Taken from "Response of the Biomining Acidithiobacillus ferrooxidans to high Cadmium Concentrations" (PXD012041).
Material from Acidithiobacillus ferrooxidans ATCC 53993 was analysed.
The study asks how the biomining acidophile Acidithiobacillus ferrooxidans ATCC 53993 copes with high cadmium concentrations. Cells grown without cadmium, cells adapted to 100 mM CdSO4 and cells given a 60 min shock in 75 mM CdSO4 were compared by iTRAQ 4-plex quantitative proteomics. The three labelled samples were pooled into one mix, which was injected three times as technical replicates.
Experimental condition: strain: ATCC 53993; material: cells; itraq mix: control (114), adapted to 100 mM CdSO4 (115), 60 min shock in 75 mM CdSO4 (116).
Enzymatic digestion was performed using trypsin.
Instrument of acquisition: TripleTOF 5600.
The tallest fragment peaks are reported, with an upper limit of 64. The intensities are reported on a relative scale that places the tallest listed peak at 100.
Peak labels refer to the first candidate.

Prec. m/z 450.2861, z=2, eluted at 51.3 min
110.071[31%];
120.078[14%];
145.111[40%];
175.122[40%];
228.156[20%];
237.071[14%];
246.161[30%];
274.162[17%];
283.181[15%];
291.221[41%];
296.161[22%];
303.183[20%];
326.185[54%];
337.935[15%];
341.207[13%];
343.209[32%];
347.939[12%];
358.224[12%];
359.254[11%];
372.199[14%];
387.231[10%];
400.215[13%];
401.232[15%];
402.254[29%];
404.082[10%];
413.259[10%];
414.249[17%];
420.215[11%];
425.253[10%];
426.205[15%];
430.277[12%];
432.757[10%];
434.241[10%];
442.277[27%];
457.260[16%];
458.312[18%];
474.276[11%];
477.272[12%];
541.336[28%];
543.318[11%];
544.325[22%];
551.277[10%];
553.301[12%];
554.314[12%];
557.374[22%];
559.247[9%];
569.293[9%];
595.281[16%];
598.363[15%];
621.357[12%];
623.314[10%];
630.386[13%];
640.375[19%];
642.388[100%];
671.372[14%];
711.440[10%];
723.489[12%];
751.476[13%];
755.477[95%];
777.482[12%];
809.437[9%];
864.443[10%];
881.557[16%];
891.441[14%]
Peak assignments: 642.388 y6 | 326.185 y3-NH3 | 175.122 y1 | 343.209 y3 | 246.161 y2 | 541.336 y5 | 442.277 y4 | 557.374 b4 | 458.312 b3 | 425.253 y4-NH3
Leading candidate: [+144.1021]-ITVVPAR
Match confidence: secure
Chemical formula: C38[13C]3H74N11[15N]O10
Calculated mass: 898.5722 Da
Error: -16.1 ppm
Backbone bonds with an ion: 6 of 6
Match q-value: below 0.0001
From protein: Carbamoyl phosphate synthase small chain (carA, B7J5T7)
Protein's organism: Acidithiobacillus ferrooxidans
Observed mass: 898.558 Da